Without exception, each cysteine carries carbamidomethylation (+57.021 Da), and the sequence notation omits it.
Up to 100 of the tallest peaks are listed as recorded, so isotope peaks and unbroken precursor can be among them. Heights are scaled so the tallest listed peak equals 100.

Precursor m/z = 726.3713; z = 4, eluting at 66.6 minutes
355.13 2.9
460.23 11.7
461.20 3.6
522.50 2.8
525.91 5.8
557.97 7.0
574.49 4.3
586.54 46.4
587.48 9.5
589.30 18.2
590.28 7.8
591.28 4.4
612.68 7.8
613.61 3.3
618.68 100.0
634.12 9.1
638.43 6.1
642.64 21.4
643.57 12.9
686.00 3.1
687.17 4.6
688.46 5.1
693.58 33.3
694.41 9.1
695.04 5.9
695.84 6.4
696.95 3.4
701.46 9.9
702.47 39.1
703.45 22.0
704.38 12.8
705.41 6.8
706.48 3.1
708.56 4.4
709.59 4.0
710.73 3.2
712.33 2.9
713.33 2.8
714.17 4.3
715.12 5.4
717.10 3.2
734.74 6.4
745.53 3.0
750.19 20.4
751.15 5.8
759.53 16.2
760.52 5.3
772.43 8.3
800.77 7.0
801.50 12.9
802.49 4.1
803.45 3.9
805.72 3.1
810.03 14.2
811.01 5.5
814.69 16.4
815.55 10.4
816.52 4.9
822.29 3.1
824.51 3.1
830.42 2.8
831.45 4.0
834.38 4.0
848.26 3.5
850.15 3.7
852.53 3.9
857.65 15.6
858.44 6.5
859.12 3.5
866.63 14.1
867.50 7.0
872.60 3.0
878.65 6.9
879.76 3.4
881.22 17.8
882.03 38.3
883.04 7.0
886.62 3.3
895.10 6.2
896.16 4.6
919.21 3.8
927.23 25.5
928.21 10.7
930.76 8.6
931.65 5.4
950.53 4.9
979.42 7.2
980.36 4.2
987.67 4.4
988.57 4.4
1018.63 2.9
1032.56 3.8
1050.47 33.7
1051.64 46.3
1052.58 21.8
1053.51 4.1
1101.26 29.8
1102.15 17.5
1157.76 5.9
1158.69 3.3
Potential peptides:
* LFSSHDYEAPQEITLGANKVIEGLDR | 0.99
Theoretical neutral mass: 2901.4509 Da
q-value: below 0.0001
Protein: Peptidyl-prolyl cis-trans isomerase FKBP10 (Fkbp10, Q61576)
Neutral mass: 2901.456 Da
Residues whose order the peaks leave open: L1-E8, P10-Q11, G16-K19, G23-R26
Assignments: y17+++ 618.68, y11++ 586.54, b19++ 1051.64, y6+ 702.47, b9+ 1050.47, y13++ 693.58, b20++ 1101.26, y17++ 927.23, y6+ isotope 703.45, y14++ 750.19, y5+ 589.30, y15++ 814.69, b13++ 759.53, b15-H2O++ 857.65, b14++ 810.03, b15++ 866.63, y7+ 801.50, y4+ 460.23, b19+++ 701.46, b17++ or y25+++ 930.76, y5+ isotope 590.28, b8+ 979.42, b8+ isotope 980.36, y7+ isotope 802.49, y4+ isotope 461.20

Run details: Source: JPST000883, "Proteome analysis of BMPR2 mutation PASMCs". Source species: Mus musculus. Experimental condition: material: pulmonary artery smooth muscle cells; treatment: hypoxia. Enzymatic digestion was performed using trypsin. The instrument in this experiment was Orbitrap Fusion ETD. Expect fragment mass errors of up to 0.5 m/z.